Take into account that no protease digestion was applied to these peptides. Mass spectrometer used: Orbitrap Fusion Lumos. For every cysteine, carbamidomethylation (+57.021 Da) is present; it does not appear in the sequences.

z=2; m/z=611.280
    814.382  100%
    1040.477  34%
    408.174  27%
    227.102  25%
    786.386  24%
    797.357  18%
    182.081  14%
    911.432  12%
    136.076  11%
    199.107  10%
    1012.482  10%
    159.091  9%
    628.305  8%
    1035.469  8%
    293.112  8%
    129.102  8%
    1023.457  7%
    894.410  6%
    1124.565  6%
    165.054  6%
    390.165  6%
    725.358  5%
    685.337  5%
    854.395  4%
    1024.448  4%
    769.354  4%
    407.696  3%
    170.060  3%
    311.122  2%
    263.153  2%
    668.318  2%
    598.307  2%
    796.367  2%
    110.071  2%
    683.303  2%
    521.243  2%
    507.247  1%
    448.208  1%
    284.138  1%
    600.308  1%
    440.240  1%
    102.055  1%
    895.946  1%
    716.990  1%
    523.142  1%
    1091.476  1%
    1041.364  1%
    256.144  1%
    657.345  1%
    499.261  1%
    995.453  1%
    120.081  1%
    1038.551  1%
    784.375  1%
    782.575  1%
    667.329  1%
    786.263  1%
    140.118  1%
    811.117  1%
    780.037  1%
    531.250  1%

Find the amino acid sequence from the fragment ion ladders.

Precursor (2+) at m/z 611.280: neutral mass 1220.545 Da.

Reading the y ions from the C-terminus, with water plus a proton (19.018) as the start:
y1 182.081: +163.063 = Y
y2 311.122: +129.041 = E
y3 408.174: +97.052 = P
y? 1035.469: +627.295 = residues left unassigned
Last y ion to whole peptide (MH+): 186.08 = W

b series | from N-terminus | start H+ (1.007):
b2 284.138: +283.131 = a gap that fits P + W (order open)
b3 440.240: +156.102 = R
b5 598.307: +158.067 = a gap that fits A + S, or G + T (order open)
b6 685.337: +87.030 = S
b7 814.382: +129.045 = E
b8 911.432: +97.050 = P
b9 1040.477: +129.045 = E
Step from the last b ion to MH+ less water: 163.07 = Y

Joining the ladders at b 284.138 and y 1035.469: 97.05 = P

So far the sequence reads WPR[158.067 Da]SEPEY, with masses in place of the unread parts.

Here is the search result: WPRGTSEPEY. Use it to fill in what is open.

GT weighs 158.069, for the gap of 158.067.
The peptide's calculated mass is 1220.546 Da.

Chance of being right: 99%
Assigned peaks: {"immonium E": 102.06, "immonium Y": 136.08, "immonium W": 159.09, "y1": 182.08, "internal-EP-CO": 199.11, "internal-EP": 227.10, "a2": 256.14, "b2": 284.14, "y2-H2O": 293.11, "y2": 311.12, "y3-H2O": 390.17, "b7++": 407.70, "y3": 408.17, "b3": 440.24, "internal-PRGTS": 499.26, "b5": 598.31, "internal-PRGTSE": 628.31, "a6": 657.35, "b6-H2O": 667.33, "b6-NH3": 668.32, "b6": 685.34, "a7": 786.39, "b7-H2O": 796.37, "b7-NH3": 797.36, "b7": 814.38, "b8-NH3": 894.41, "b8": 911.43, "a9": 1012.48, "b9-NH3": 1023.46, "y9": 1035.47, "b9": 1040.48}